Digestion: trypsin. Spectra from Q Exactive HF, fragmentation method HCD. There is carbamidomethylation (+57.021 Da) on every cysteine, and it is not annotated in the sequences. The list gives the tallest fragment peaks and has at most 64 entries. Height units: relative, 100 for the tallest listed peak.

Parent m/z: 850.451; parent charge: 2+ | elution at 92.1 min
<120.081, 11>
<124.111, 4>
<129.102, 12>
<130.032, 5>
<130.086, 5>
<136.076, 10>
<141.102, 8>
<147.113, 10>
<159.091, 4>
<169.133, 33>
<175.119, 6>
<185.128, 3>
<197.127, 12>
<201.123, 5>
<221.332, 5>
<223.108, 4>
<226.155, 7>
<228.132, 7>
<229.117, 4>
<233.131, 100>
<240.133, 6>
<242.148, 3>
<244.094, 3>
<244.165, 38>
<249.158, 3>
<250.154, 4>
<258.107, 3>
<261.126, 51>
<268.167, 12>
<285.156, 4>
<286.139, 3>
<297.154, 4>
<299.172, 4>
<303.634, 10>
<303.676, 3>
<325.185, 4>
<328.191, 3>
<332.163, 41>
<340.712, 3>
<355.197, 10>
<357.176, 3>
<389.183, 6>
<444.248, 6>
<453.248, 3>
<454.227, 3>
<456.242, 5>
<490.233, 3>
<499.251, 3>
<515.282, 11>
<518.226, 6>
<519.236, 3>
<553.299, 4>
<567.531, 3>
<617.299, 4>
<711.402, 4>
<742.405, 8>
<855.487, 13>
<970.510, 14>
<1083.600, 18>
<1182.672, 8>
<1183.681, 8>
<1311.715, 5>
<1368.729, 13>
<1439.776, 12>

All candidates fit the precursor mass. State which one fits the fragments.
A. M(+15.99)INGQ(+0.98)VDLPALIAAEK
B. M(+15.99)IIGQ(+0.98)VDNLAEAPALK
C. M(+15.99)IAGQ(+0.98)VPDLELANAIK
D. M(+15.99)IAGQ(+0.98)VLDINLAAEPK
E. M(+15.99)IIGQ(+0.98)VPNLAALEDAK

Answer: D (M(+15.99)IAGQ(+0.98)VLDINLAAEPK).

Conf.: 0.99
What each peak is: a2 = 233.131 | b2 = 261.126 | b3 = 332.163 | y2 = 244.165 | y10 = 1083.600 | y9 = 970.510 | y8 = 855.487 | y13 = 1368.729 | y1-18 = 129.102 | b3-64 = 268.167 | y14 = 1439.776 | b2-64 = 197.127 | y5 = 515.282 | y3-18 = 355.197 | y1 = 147.113 | y11 iso1 = 1183.681 | y11 = 1182.672 | y7 = 742.405 | y2-18 = 226.155 | int. IN = 228.132 | y4 = 444.248 | b4 = 389.183 | b5 = 518.226 | int. Q(+0.98)V-28 = 201.123 | y12 = 1311.715 | int. LDIN = 456.242 | y1-17 = 130.086 | int. NLA = 299.172 | b6 = 617.299 | b6-64 = 553.299 | int. Q(+0.98)V = 229.117 | b4-64 = 325.185 | int. IAG = 242.148 | b5-64 = 454.227 | int. IA = 185.128 | int. AGQ(+0.98)V = 357.176 | a5 = 490.233 | int. AGQ(+0.98) = 258.107 | int. GQ(+0.98)V = 286.139